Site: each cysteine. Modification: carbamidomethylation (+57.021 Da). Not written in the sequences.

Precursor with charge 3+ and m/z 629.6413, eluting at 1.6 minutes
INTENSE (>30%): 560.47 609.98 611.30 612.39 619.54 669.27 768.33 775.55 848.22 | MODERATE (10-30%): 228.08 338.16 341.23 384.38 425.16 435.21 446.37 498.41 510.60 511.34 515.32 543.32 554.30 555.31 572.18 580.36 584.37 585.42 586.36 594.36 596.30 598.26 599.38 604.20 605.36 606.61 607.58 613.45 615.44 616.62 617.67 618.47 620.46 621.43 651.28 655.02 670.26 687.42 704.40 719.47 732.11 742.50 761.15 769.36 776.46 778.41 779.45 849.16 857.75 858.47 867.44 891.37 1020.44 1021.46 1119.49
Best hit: TAFDPVFLEVVDESYR
P(correct): 99%
Modifications: none; Molecular formula: C87H127N19O28; Error: -4.1 ppm; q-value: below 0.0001; Measured neutral mass: 1885.902 Da; Residues the ladder does not order: T1-D4, P5-F7, Y15-R16
Assignments: 609.98 [b11^2], 669.27 [y5], 560.47 [b10^2], 768.33 [y6], 848.22 [b15-H2O^2], 775.55 [b14^2], 338.16 [y2], 1020.44 [b9], 554.30 [y4], 425.16 [y3], 670.26 [y5 iso1], 778.41 [b7], 769.36 [y6 iso1], 1119.49 [b10], 891.37 [b8], 732.11 [b13^2], 867.44 [y7], 779.45 [b7 iso1], 651.28 [y5-H2O], 446.37 [b8^2], 1021.46 [b9 iso1], 435.21 [b4]

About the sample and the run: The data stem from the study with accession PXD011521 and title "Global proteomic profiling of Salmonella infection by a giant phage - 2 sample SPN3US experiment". The proteins had been digested by trypsin. Data were collected on LTQ Orbitrap Velos. Expect fragment mass errors of up to 0.5 m/z.